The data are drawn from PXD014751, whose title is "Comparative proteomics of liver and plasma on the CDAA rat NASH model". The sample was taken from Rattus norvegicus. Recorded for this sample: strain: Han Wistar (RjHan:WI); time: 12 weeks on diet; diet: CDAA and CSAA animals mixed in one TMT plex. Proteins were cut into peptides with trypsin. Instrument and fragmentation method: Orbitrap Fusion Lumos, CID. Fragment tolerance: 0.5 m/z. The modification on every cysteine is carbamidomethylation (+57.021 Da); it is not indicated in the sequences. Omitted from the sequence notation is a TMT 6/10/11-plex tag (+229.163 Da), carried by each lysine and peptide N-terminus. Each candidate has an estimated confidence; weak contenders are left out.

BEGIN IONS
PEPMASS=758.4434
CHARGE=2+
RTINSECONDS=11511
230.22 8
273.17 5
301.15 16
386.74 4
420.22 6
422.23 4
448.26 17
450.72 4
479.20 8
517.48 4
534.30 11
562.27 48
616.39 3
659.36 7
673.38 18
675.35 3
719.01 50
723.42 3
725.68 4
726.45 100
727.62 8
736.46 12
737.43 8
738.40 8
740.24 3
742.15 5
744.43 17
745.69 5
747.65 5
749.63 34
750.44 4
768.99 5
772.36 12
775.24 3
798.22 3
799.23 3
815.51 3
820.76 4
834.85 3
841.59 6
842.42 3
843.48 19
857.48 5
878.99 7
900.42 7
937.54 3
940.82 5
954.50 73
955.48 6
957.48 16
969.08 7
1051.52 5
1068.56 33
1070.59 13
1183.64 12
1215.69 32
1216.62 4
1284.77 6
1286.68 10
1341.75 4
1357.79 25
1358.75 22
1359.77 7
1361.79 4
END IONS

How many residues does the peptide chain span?
It has 13 residues.

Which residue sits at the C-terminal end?
R, arginine.

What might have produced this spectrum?
AFNPLAGGLLTGR 0.99

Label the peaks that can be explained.
ion	m/z
y10	954.50
b3	562.27
prec-H2O(2+)	749.63
y11	1068.56
y12	1215.69
b6	843.48
y7	673.38
y8	744.43
b2	448.26
b8	957.48
b1	301.15
b9	1070.59
b10	1183.64
b5	772.36
a3	534.30
b4	659.36
b7	900.42
y10 isotope	955.48
b11	1284.77
a2	420.22
a1	273.17
y11-NH3	1051.52
y9	857.48
y12 isotope	1216.62
b12	1341.75
a6	815.51
y6	616.39
y10-NH3	937.54

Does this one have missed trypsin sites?
Missed sites: 0.

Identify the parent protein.
Aldo-keto reductase family 7 member A3 (Akr7a3, P38918), residues 192 to 204.

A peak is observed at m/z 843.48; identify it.
The peak at m/z 843.48 is assigned to b6, which represents the first 6 residues (AFNPLA), charge 1+.

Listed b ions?
b1, b2, b3, b4, b5, b6, b7, b8, b9, b10, b11 and b12.